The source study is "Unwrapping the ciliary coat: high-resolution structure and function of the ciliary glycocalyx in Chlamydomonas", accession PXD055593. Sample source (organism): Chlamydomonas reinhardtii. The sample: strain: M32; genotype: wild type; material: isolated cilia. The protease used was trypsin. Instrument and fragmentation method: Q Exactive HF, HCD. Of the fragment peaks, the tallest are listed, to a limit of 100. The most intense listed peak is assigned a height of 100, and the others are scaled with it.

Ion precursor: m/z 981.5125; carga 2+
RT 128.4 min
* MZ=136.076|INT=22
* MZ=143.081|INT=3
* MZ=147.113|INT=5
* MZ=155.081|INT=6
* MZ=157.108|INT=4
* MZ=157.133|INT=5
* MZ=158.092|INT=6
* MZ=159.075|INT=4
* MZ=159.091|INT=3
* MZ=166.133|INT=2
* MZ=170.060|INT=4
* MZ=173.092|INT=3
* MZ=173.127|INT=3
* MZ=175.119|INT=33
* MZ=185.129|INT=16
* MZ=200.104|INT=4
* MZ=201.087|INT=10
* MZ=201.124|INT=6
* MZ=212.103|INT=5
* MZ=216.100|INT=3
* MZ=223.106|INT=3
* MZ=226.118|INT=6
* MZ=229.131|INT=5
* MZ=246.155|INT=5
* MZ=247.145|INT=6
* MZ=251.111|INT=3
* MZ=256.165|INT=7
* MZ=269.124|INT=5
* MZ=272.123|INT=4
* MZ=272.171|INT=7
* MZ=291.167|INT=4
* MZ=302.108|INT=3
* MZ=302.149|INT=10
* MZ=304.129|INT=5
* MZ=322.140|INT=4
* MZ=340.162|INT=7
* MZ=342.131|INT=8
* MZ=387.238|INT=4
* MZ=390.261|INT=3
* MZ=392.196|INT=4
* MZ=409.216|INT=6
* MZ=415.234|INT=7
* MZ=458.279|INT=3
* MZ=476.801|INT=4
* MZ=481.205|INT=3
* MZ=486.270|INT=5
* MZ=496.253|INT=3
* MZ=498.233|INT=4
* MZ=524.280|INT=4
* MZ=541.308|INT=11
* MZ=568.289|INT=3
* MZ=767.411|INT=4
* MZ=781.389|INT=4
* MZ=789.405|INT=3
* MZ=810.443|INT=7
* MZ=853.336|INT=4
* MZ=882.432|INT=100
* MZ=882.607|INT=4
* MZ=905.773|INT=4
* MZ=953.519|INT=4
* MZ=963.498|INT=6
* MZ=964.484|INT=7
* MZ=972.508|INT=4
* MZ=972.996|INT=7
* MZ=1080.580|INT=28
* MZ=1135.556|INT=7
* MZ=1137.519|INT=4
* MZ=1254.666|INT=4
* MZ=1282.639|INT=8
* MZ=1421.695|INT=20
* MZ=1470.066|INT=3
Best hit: LAAERPEDVPGFIASYAR
Confidence in the match: 0.99
Mods: none; Chemical formula: C88H136N24O27; Theoretical neutral mass: 1961.0007 Da; Precursor error: +5.0 ppm; Share of listed intensity explained: 75%; Protein: Uncharacterized protein (CHLRE_10g443750v5, A8II16); Position in protein: 98-115; Measured neutral mass: 1961.010 Da; Stretches of unproven order: L1-A2, P6-E7, V9-G11, I13-A14
Interpreted peaks: 882.432 -> b8, 175.119 -> y1, 1080.580 -> y10, 136.076 -> immonium Y, 1421.695 -> y13, 185.129 -> b2, 541.308 -> b5, 302.149 -> int. PGF, 201.087 -> int. AE, 342.131 -> int. PED, 1282.639 -> b12, 1135.556 -> b11, 964.484 -> b9-NH3, 256.165 -> b3, 972.996 -> p-NH3 2+, 415.234 -> int. PGFI, 963.498 -> b9-H2O, 158.092 -> y1-NH3, 409.216 -> y3, 155.081 -> int. PG, 229.131 -> y2-NH3, 486.270 -> int. PGFIA, 304.129 -> int. ASY-H2O, 157.133 -> a2, 246.155 -> y2, 157.108 -> y1-H2O, 322.140 -> int. ASY, 392.196 -> y3-NH3, 524.280 -> b5-NH3, 767.411 -> b7, 498.233 -> int. RPED, 972.508 -> p-H2O 2+, 159.075 -> int. AS, 272.123 -> int. AAE, 568.289 -> b11 2+, 789.405 -> y14 2+, 143.081 -> int. AA, 173.092 -> int. AE-CO, 496.253 -> y4